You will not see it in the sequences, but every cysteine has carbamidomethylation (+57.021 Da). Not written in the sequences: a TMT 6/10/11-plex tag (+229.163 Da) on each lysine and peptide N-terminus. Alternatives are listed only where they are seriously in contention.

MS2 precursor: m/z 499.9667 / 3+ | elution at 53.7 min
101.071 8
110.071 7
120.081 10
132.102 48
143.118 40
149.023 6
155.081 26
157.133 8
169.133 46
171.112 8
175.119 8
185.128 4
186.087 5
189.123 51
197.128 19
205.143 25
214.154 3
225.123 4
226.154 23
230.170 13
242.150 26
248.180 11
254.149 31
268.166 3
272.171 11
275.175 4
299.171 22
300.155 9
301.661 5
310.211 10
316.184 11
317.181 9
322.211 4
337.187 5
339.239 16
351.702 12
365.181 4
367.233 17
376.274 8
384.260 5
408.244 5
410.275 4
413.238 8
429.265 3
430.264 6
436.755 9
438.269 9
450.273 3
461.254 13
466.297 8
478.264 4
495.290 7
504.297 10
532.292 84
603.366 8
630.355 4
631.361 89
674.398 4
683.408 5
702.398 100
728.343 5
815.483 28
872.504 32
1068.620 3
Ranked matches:
#1 SSGAVAIGPVLQGL (prob. 99%)
Modified residues: only the fixed ones
Elemental formula: C64[13C]4H117N16[15N]O20
Calculated mass: 1496.8765 Da
Error: +1.2 ppm
Cleavages seen: 10 of 13
Observed mass: 1496.878 Da
Specificity: one end was not made by the enzyme
Residues the ladder does not order: S1-G3, P9-V10
Marked peaks: Q immonium = 101.071, y(1) = 132.102, int(GP) = 155.081, int(AI-CO) = 157.133, int(PV-CO) = 169.133, y(2)-H2O = 171.112, int(AI) = 185.128, int(QG) = 186.087, y(2) = 189.123, int(PV) = 197.128, int(LQ-CO) = 214.154, whole tag = 230.170, int(LQ) = 242.150, int(GPV) = 254.149, int(IGP) = 268.166, y(3)-H2O = 299.171, y(3)-NH3 = 300.155, int(PVL) = 310.211, y(3) = 317.181, int(IGPV) = 367.233, y(4)-NH3 = 413.238, y(4) = 430.264, int(PVLQ) = 438.269, b(3) = 461.254, int(PVLQG) = 495.290, a(4) = 504.297, b(4) = 532.292, a(5) = 603.366, b(5) = 631.361, a(6) = 674.398, y(7) = 683.408, b(6) = 702.398, b(7) = 815.483, b(8) = 872.504, b(10) = 1068.620

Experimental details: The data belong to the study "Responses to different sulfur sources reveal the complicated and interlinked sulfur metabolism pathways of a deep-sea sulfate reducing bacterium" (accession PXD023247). Sample organism: Oceanidesulfovibrio marinus. Recorded for this sample: run type: fraction series; strain: CS1; material: cells. Digestion protease: trypsin. Spectra from Q Exactive Plus, fragmentation method HCD.